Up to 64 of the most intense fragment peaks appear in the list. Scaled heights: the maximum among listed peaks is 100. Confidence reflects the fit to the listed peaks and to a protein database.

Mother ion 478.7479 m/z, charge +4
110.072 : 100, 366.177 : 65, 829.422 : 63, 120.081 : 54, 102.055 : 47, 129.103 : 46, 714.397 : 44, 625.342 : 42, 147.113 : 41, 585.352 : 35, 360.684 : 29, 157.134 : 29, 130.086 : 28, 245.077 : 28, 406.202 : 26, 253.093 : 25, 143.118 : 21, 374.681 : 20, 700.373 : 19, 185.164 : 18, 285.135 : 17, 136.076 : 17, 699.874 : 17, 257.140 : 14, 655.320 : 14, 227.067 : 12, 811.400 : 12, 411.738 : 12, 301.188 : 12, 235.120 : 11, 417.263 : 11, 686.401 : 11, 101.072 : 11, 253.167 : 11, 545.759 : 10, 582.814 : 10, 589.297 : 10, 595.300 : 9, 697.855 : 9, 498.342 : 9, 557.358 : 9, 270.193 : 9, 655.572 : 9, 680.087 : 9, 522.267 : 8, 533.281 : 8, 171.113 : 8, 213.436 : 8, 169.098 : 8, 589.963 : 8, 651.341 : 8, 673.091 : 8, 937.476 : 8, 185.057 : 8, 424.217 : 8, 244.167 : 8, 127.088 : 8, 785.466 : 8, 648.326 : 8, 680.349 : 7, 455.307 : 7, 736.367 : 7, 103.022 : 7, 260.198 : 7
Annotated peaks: y1 +K (147.11), y7++ (411.74), y9++ +QD (533.28), y10++ +V (582.81), y11++ +H (651.34), y12++ +P (699.87), b2 +HF (285.14), b6++ (374.68), b7++ +V (424.22), b9++ +QD (545.76), b15+++ (589.30), y1-H2O (129.10), y1-NH3 (130.09), b7-H2O (829.42), a2 (257.14), Q immonium (101.07), H immonium (110.07), F immonium (120.08), y12++ isotope (700.37)
Peptide candidates:
  HFTQPHVQDFVRAVCK - 99%
PTMs: none
Elemental formula: C86H130N26O22S
Cleavages seen: 7 of 15
Organism: Mus musculus

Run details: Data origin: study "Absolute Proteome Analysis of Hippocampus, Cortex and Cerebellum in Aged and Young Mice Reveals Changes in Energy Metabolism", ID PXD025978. The sample derives from Mus musculus. Recorded for this sample: strain: C57BL/10J; extract: SDS lysate, MED FASP LysC and trypsin digest. Protease: trypsin. MS2 spectra: HCD, acquired on Q Exactive HF.